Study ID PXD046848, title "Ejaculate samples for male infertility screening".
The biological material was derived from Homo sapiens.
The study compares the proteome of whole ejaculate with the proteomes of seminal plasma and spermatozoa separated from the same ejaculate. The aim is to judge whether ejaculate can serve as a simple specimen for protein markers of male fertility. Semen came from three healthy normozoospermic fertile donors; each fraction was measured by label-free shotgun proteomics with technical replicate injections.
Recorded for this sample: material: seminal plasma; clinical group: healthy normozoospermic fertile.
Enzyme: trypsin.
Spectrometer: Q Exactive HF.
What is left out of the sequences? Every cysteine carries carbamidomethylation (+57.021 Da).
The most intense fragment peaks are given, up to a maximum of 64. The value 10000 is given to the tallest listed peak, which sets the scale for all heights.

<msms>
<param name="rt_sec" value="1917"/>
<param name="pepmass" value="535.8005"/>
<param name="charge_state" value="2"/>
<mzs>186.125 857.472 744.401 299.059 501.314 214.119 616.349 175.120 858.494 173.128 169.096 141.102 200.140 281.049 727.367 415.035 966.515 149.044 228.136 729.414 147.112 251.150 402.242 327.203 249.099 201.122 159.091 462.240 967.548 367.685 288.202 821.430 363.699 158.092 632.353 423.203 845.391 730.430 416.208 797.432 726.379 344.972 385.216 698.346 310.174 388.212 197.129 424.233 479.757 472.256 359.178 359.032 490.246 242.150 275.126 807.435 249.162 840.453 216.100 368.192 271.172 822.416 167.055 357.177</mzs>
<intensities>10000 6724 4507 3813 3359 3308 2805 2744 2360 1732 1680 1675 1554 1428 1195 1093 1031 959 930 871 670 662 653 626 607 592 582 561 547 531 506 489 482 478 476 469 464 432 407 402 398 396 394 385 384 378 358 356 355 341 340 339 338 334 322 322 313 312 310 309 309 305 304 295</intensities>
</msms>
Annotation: 175.120: y(1) +R, 288.202: y(2) +L, 402.242: y(3) +N, 501.314: y(4) +V, 616.349: y(5) +D, 744.401: y(6) +Q, 857.472: y(7) +L, 214.119: b(2) +NV, 327.203: b(3) +L, 158.092: y(1)-NH3, 271.172: y(2)-NH3, 385.216: y(3)-NH3, 726.379: y(6)-H2O, 727.367: y(6)-NH3, 363.699: y(6)-H2O++, 840.453: y(7)-NH3, 310.174: b(3)-NH3, 186.125: a(2), 200.140: internal-NL-CO, 228.136: internal-NL, 242.150: internal-LQ, 357.177: internal-LQD
Peptide candidates:
1) NVLQDVNLR, confident
PTMs: none; Precursor mass error: -1.5 ppm; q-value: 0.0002; From protein: Dipeptidase 3 (DPEP3, Q9H4B8); Position in protein: 110-118; Taxon: Homo sapiens; Measured neutral mass: 1069.586 Da; Order taken from the database: N1-V2